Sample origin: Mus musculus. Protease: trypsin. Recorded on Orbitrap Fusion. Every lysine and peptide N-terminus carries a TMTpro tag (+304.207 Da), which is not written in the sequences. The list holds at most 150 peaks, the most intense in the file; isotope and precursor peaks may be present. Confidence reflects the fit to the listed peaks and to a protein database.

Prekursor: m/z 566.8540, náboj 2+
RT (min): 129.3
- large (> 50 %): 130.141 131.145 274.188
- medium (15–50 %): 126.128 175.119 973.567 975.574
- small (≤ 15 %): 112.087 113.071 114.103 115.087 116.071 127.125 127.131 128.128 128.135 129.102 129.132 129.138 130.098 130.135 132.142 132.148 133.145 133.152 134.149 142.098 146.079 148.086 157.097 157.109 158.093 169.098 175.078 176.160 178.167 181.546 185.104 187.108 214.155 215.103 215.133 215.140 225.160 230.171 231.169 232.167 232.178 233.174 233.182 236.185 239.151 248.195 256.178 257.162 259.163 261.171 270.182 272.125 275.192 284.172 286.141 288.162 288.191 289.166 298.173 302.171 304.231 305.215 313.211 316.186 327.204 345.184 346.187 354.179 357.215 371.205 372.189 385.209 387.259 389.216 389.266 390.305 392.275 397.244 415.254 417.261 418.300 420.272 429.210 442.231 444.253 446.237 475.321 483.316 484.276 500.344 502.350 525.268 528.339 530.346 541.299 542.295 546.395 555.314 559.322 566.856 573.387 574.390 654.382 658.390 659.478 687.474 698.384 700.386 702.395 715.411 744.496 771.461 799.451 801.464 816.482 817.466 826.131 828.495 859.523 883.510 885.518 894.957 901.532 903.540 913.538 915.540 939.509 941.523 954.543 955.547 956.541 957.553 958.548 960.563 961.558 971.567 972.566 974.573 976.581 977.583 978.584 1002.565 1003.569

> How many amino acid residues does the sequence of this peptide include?
8 residues in total.

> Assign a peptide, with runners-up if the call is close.
LGVLGDVR (very high, 99%)

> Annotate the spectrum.
y2 (274.188) | reporter ion (131.145) | reporter ion (130.141) | y1 (175.119) | reporter ion (126.128) | b6 (859.523) | prec++ (566.856) | b3 (574.390) | y2-NH3 (257.162) | b2 (475.321) | b1 (418.300) | reporter ion (127.131) | a1 (390.305) | y1-NH3 (158.093) | tag ion (305.215) | reporter ion (129.132) | a3 (546.395) | reporter ion (130.135) | y7 (715.411) | b4 (687.474) | reporter ion (132.142) | reporter ion (134.149) | reporter ion (132.148) | reporter ion (128.135) | internal LGD (286.141) | reporter ion (133.145) | reporter ion (129.138) | b5 (744.496) | reporter ion (128.128) | reporter ion (133.152) | reporter ion (127.125) | y2-H2O (256.178) | y4-NH3 (429.210) | y5-NH3 (542.295) | y3-NH3 (372.189) | internal GVL (270.182) | R-NH3 immonium (112.087) | y5 (559.322) | y3 (389.216) | internal DV-CO (187.108) | y1-H2O (157.109) | internal VLGD (385.209) | y4 (446.237) | y3-H2O (371.205) | y7-NH3 (698.384) | a4 (659.478) | y2 M+1 (275.192) | internal GDV (272.125) | y6 (658.390) | internal GV (157.097) | internal GV-CO (129.102) | internal GVLG (327.204) | internal DV (215.103)

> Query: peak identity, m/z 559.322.
You are looking at y5 at m/z 559.322, which corresponds to the last 5 residues (LGDVR), charge 1+.

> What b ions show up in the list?
b1, b2, b3, b4, b5 and b6.

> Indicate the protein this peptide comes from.
Arf-GAP with GTPase, ANK repeat and PH domain-containing protein 2 (Agap2, Q3UHD9), residues 403 to 410.